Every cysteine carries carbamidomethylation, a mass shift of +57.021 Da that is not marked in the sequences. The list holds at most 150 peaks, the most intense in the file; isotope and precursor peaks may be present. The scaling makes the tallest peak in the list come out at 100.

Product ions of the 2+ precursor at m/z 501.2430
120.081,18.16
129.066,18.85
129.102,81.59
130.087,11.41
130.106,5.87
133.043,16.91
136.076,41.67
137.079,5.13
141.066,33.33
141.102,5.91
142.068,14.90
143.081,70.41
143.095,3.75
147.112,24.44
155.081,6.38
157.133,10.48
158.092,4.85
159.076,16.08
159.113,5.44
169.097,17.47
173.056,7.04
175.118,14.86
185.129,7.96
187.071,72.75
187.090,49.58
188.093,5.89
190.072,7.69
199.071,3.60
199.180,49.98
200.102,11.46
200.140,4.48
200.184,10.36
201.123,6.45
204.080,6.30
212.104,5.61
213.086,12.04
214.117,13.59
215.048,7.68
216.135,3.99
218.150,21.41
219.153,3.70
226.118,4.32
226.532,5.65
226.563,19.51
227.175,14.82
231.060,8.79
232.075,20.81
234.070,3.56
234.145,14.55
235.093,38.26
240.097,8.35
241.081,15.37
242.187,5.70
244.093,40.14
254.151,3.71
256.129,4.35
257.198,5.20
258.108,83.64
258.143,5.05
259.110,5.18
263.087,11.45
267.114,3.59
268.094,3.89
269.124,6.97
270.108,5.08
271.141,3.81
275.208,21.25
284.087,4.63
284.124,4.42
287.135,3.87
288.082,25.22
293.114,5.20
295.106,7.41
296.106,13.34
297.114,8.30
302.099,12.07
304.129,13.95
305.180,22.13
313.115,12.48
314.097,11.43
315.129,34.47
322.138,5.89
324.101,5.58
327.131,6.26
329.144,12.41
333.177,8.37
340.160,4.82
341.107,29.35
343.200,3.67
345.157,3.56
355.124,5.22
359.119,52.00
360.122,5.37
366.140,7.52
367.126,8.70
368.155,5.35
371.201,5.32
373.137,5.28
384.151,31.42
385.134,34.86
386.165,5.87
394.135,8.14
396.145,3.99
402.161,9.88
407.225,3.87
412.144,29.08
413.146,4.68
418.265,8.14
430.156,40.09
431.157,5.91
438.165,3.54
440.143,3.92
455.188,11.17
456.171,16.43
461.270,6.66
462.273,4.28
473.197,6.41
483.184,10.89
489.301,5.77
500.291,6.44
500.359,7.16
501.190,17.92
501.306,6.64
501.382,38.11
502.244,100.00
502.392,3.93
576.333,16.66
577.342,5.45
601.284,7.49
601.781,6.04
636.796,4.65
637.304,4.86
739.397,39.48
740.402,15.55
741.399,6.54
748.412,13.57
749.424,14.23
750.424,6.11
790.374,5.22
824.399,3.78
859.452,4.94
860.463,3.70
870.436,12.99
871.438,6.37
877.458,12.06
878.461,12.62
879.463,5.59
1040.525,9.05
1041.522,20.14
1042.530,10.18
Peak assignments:
y(1)-H2O	129.102
y(1)-NH3	130.087
y(1)-H2O isotope	130.106
immonium Y	136.076
immonium Y isotope	137.079
y(1)	147.112
y(4)-NH3++	201.123
y(2)-H2O	216.135
y(2)	234.145
a(2)	235.093
b(2)	263.087
y(3)	305.180
y(4)	418.265
y(5)	489.301
y(6)	576.333
y(6) isotope	577.342
y(7)	739.397
y(7) isotope	740.402
y(7) 2nd isotope	741.399
y(8)	870.436
y(8) isotope	871.438
Candidate: MMYSAIASK - probable
Elemental formula: C43H72N10O13S2
Precursor mass error: -0.7 ppm
Explained intensity: 18%
Bond coverage: 8 of 8
Source protein: ATP synthase subunit delta (atpH, H9UB88)
Species: Fervidobacterium pennivorans
Observed mass: 1000.471 Da
Stretches of unproven order: none
Probable co-eluting peptide: ILACYESSLKDAK [z=3] - y(2) 218.150, b(2) 227.175, y(3) 333.177, y(4) 461.270, y(8) 877.458, y(9) 1040.525

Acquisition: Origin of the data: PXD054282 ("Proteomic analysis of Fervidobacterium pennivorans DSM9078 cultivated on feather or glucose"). Source organism: Fervidobacterium pennivorans DSM 9078. enzyme=trypsin. Run on Orbitrap Exploris 480.